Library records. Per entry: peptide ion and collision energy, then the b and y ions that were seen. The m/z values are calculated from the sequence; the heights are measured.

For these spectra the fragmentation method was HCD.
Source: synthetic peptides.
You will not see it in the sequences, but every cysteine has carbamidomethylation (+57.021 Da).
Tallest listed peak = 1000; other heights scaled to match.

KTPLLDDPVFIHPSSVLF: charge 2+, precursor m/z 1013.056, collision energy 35
166.086 [118] y1
230.150 [442] b2
279.170 [298] y2
327.203 [41] b3
378.239 [19] y3
465.271 [21] y4
552.303 [31] y5
553.371 [159] b5
573.321 [39] y10²⁺
649.356 [1000] y6
668.398 [200] b6
688.882 [175] b12²⁺
737.409 [42] b13²⁺
780.925 [50] b14²⁺
783.425 [543] b7
786.414 [724] y7
873.975 [83] b16²⁺
898.485 [303] y16²⁺
899.499 [238] y8
930.517 [84] b17²⁺
979.546 [110] b9
1046.567 [201] y9
1126.614 [114] b10
1145.635 [34] y10
1239.698 [215] b11
1242.688 [703] y11
1357.715 [137] y12
1376.757 [198] b12
1472.742 [92] y13

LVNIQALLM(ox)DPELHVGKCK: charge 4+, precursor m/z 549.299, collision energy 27
147.113 [64] y1
213.160 [229] b2
327.203 [115] b3
440.287 [94] b4
481.576 [190] y12³⁺
492.260 [87] y4
519.271 [126] y13³⁺
534.287 [578] y9²⁺
542.950 [79] y14³⁺
568.345 [130] b5
591.328 [67] y5
591.800 [336] y10²⁺
639.382 [410] b6
661.345 [94] y17³⁺
665.318 [1000] y11²⁺
721.860 [958] y12²⁺
752.466 [183] b7
778.402 [246] y13²⁺
813.921 [177] y14²⁺
877.950 [186] y15²⁺
1067.567 [121] y9

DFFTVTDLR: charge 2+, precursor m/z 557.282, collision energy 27
175.119 [38] y1
263.103 [662] b2
288.203 [457] y2
302.177 [11] y5²⁺
352.701 [10] y6²⁺
403.230 [89] y3
410.171 [137] b3
426.235 [109] y7²⁺
499.769 [2] y8²⁺
504.278 [500] y4
511.219 [91] b4
603.346 [566] y5
610.287 [10] b5
704.394 [1000] y6
711.335 [6] b6
851.462 [743] y7

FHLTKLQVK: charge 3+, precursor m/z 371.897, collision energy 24
147.113 [488] y1
244.166 [285] y4²⁺
246.181 [220] y2
285.135 [1000] b2
358.737 [315] y6²⁺
374.240 [252] y3
398.219 [302] b3
415.279 [878] y7²⁺
483.808 [965] y8²⁺
487.324 [400] y4
499.266 [149] b4
615.419 [170] y5
716.466 [252] y6

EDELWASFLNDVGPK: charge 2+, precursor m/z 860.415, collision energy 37
147.113 [58] y1
244.166 [309] y2
245.077 [727] b2
301.187 [1000] y3
374.119 [877] b3
400.255 [708] y4
487.203 [91] b4
515.282 [255] y5
629.325 [342] y6
673.283 [71] b5
742.409 [264] y7
744.320 [81] b6
831.352 [11] b7
889.478 [212] y8
976.510 [509] y9
1047.547 [574] y10
1233.626 [269] y11
1346.710 [27] y12